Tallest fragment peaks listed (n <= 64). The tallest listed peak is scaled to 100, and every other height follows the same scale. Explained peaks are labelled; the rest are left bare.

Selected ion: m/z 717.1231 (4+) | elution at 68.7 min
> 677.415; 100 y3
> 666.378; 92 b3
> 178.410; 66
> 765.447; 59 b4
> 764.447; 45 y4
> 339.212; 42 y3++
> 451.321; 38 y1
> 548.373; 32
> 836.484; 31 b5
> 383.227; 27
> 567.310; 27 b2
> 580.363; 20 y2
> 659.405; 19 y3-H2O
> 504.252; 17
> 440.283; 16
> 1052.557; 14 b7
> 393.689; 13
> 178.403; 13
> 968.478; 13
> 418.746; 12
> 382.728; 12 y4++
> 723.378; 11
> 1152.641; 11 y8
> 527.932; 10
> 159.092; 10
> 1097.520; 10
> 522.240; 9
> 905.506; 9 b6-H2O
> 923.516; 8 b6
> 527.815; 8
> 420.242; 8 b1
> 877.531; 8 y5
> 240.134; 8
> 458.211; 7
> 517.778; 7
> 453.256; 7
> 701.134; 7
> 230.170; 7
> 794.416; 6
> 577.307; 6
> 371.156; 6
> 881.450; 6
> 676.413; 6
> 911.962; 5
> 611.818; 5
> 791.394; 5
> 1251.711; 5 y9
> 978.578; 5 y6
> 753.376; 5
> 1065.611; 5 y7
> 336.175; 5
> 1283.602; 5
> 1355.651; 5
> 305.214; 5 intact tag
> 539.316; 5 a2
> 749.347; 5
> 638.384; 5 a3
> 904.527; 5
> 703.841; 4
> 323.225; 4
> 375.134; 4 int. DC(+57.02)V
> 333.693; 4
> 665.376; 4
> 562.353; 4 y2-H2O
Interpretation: (+304.21)-DFVVASETSDC(+57.02)VVSSTLSPEK(+304.21) [99%]
Modified residues: a TMTpro tag on the N-terminus, carbamidomethylation on C11 and a TMTpro tag on K21
Formula: C111[13C]14H203N25[15N]4O44S
Error: +0.8 ppm
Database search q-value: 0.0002
From protein: Kit ligand (KITLG, P21583)
Location: 153-173
Precursor neutral mass: 2864.463 Da
Stretches of unproven order: T8-V12

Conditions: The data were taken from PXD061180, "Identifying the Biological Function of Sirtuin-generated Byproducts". The sample comes from Homo sapiens. The sample: strain: HCT116; material: cell lysate; extract: soluble fraction after 48-58 °C heat gradient; multiplexed treatments: water control, O-acetyl-ADP-ribose, ADP-ribose, nicotinamide, NAD, AMP (1 mM each). The enzyme used for digestion was trypsin. Peptides were fragmented with HCD and the spectra were recorded on Orbitrap Fusion Lumos.